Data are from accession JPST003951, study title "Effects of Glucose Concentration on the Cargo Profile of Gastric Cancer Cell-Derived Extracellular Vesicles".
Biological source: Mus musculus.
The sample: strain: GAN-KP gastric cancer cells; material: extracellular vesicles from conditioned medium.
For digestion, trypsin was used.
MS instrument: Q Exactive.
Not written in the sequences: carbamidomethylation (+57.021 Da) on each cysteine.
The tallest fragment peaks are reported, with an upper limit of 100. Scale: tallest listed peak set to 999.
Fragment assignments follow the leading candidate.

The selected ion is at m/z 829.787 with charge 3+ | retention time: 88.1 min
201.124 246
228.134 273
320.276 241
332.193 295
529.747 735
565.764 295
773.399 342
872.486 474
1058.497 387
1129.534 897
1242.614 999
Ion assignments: 1242.614 [b11] | 1129.534 [b10] | 529.747 [b9 2+] | 872.486 [y8] | 1058.497 [b9] | 332.193 [y3] | 228.134 [int. VQ]
Top hit: LRECDGLVDALIFIVQAEIGQK (prob. 60%)
Measured neutral mass: 2486.339 Da